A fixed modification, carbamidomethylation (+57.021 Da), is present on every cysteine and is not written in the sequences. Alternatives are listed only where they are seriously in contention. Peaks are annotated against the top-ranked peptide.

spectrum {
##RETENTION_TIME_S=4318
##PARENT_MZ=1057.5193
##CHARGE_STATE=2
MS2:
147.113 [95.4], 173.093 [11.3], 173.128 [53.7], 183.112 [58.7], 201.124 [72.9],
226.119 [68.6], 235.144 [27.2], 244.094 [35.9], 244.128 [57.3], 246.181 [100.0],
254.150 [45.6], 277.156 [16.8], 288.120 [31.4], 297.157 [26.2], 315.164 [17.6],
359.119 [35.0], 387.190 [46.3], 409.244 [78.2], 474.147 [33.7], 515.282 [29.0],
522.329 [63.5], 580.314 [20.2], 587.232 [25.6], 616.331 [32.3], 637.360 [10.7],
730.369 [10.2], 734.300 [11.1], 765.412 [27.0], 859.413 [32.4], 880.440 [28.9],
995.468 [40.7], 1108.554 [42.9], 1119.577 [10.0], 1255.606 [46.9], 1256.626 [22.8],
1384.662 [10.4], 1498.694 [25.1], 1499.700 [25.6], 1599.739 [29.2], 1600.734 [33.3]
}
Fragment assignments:
y(1) +K: 147.113
y(2) +V: 246.181
y(3) +Y: 409.244
y(4) +L: 522.329
y(5) +D: 637.360
y(6) +Q: 765.412
y(7) +D: 880.440
y(8) +D: 995.468
y(9) +L: 1108.554
y(10) +F: 1255.606
y(11) +E: 1384.662
y(12) +N: 1498.694
y(13) +T: 1599.739
b(2) +VT: 201.124
b(4) +AD: 387.190
b(5) +K: 515.282
b(6) +T: 616.331
b(7) +N: 730.369
b(8) +E: 859.413
b(10) +FL: 1119.577
b(2)-H2O: 183.112
b(3)-H2O: 254.150
a(2): 173.128
int(TA): 173.093
int(NE): 244.094
int(DK): 244.128
int(LY): 277.156
int(TAD): 288.120
int(ADK): 315.164
int(DDQ): 359.119
int(DDQD): 474.147
y(12) isotope: 1499.700
y(13) isotope: 1600.734
Assignment: VTADKTNEFLDDQDLYVK (near certain, 99%)
Modified residues: none
Bonds covered: 15 of 17
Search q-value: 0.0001
Order taken from the database: V1-T2, A3-D4

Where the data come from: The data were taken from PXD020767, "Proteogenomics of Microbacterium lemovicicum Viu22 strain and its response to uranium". Biological source: Microbacterium sp. LEw-1055. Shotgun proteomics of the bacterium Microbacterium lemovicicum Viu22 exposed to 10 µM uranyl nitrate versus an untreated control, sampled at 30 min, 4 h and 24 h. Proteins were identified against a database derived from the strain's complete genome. The proteins were cleaved with trypsin. Acquisition was done on Q Exactive HF.